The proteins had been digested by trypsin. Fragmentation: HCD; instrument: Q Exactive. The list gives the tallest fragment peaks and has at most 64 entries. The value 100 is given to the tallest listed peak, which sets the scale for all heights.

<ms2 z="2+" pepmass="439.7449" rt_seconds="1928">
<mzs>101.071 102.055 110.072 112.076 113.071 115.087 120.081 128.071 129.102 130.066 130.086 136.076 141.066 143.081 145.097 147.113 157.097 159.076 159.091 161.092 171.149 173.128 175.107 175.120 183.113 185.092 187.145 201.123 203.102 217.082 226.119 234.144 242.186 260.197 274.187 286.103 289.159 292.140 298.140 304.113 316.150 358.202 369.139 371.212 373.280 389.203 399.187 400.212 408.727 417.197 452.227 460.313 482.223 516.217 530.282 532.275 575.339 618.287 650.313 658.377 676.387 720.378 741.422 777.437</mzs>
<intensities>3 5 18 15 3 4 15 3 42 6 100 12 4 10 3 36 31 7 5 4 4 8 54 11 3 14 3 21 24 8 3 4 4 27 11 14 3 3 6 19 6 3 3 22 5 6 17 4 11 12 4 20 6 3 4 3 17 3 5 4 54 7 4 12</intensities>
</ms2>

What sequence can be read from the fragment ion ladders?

Precursor at m/z 439.7449 and 2+, hence neutral mass 877.475 Da.

Reading the y ions from the C-terminus, with water plus a proton (19.018) as the start:
y1 147.113: +128.095 = K
y2 260.197: +113.084 = L/I
y3 373.280: +113.083 = L/I
y4 460.313: +87.033 = S
y5 575.339: +115.026 = D
y6 676.387: +101.048 = T
y7 777.437: +101.050 = T
Delta (MH+ - last y): 101.05 = T

Calculated mass 877.476 Da; matched peptide TTTDSLLK. Telling L from I takes more than these masses.

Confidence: 0.99
Matched peaks: 147.113 [y1 +K], 260.197 [y2 +L], 373.280 [y3 +L], 460.313 [y4 +S], 575.339 [y5 +D], 676.387 [y6 +T], 777.437 [y7 +T], 203.102 [b2 +TT], 129.102 [y1-H2O], 130.086 [y1-NH3], 242.186 [y2-H2O], 658.377 [y6-H2O], 185.092 [b2-H2O], 175.107 [a2], 173.128 [int(SL-CO)], 183.113 [int(SL-H2O)], 201.123 [int(SL)], 217.082 [int(TD)], 286.103 [int(TDS-H2O)], 298.140 [int(DSL-H2O)], 304.113 [int(TDS)], 316.150 [int(DSL)], 417.197 [int(TDSL)]